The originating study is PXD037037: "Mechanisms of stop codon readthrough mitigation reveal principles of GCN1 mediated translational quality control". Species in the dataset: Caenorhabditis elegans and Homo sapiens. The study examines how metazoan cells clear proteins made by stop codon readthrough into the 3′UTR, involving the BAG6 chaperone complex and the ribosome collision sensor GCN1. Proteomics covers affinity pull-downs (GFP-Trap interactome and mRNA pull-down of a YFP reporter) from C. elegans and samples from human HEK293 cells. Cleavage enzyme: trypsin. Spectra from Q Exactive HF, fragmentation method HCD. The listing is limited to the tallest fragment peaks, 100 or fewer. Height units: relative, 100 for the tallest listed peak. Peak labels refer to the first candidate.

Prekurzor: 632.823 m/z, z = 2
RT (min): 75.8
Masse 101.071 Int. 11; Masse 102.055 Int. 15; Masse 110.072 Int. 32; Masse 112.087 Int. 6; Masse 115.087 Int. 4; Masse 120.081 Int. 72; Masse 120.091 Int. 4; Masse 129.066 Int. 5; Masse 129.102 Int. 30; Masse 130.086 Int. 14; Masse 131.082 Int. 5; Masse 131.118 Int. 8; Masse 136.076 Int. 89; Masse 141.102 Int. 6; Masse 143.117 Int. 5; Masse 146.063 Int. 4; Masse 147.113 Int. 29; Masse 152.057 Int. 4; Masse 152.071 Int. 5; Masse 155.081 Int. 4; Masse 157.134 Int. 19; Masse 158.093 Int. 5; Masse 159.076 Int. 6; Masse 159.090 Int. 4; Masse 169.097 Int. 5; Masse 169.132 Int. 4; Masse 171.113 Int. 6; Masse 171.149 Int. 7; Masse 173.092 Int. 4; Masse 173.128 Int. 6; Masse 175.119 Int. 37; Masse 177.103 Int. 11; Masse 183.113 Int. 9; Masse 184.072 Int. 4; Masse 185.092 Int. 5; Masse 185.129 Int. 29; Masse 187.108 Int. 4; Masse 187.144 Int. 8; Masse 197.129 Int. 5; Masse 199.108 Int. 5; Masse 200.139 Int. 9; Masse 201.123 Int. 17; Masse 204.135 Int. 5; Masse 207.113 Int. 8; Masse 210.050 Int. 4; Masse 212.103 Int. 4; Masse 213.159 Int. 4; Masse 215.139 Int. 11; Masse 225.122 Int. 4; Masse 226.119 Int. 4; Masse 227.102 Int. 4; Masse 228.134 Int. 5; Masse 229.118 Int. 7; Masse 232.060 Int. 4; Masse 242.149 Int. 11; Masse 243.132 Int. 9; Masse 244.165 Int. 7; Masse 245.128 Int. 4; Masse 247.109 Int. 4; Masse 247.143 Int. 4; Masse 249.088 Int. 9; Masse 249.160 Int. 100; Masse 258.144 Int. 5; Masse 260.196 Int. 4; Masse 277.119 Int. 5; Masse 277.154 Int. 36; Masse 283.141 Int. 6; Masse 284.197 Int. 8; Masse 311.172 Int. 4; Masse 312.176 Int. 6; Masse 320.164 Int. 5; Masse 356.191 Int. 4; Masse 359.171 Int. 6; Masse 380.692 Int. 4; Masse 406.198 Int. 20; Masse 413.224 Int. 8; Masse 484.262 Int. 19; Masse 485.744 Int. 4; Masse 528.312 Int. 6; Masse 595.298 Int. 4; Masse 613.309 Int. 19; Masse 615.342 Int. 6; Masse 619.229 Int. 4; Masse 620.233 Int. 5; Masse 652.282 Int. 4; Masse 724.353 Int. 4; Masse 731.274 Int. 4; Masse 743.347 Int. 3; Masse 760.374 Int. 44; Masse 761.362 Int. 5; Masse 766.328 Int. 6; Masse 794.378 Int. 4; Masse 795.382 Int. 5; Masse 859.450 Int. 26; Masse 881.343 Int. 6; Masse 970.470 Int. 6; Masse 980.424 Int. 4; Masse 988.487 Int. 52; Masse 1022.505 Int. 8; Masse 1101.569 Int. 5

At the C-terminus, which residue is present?
R, that is, arginine.

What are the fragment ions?
y1 = 175.119; y2 = 312.176; y3 = 413.224; y4 = 484.262; y5 = 613.309; y6 = 760.374; y6++ = 380.692; y7 = 859.450; y8 = 988.487; y9 = 1101.569; b2 = 277.154; b3 = 406.198; y1-NH3 = 158.093; y5-H2O = 595.298; y6-NH3 = 743.347; y8-H2O = 970.470; y8-H2O++ = 485.744; a2 = 249.160; internal AT-H2O = 155.081; internal AT = 173.092; internal EV-CO = 201.123; internal IE-CO = 215.139; internal IE-H2O = 225.122; internal EV = 229.118; internal IE = 243.132; internal VF = 247.143; internal FE = 277.119; immonium E = 102.055; immonium H = 110.072; immonium R-NH3 = 112.087; immonium F = 120.081; immonium Y = 136.076

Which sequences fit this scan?
YIEVFEATHR
Certainty: 99%

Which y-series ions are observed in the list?
y1, y2, y3, y4, y5, y6, y7, y8 and y9.

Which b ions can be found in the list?
b2 and b3.

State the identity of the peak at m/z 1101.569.
Assignment for m/z 1101.569: y9, i.e. the last 9 residues (IEVFEATHR), charge 1+.

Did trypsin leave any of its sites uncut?
The peptide contains none.